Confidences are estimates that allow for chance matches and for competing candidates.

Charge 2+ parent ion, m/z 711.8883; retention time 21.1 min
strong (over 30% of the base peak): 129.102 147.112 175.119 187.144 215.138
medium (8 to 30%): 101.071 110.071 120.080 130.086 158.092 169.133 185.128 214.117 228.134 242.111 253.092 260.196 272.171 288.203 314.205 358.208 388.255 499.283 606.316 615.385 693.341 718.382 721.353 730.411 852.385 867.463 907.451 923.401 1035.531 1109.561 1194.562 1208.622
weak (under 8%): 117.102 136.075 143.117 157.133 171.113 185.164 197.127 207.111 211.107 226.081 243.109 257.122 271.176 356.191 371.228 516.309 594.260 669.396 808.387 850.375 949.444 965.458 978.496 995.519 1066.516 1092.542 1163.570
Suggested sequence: TLVNQHDVQQLK
Reliability: 99%
Chemical formula: C61H103N19O20
Mass error: -0.4 ppm
Cleavages seen: 10 of 11
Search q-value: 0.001
Source protein: COP9 signalosome complex subunit 4 (PCOR1329_LOCUS59250, A0ABN9VM39)
Residues: 33-44
Precursor neutral mass: 1421.762 Da
Residues the ladder does not order: T1-L2
What each peak is: 187.144: a2 | 215.138: b2 | 129.102: y1-H2O | 147.112: y1 | 867.463: y7 | 130.086: y1-NH3 | 101.071: imm Q | 1109.561: y9 | 730.411: y6 | 260.196: y2 | 228.134: int. VQ | 110.071: imm H | 615.385: y5 | 1208.622: y10 | 388.255: y3 | 1035.531: b9 | 253.092: int. HD | 214.117: int. VN | 907.451: b8 | 499.283: y4-NH3 | 314.205: b3 | 1163.570: b10 | 516.309: y4 | 808.387: b7 | 978.496: y8-NH3 | 257.122: int. QQ | 243.109: int. NQ | 356.191: int. VQQ | 197.127: b2-H2O | 995.519: y8 | 371.228: y3-NH3 | 1092.542: y9-NH3

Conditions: This sample is of Prorocentrum donghaiense origin. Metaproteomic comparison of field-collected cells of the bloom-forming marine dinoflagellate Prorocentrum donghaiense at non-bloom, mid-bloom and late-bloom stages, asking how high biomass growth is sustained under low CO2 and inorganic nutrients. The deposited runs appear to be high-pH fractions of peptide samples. Sample conditions: material: cells (field phytoplankton); setting: coastal sea, dinoflagellate bloom area; extract: tryptic peptides, high-pH reversed-phase fraction. The protein sample was treated with trypsin for digestion. Data were collected with HCD fragmentation on Q Exactive HF.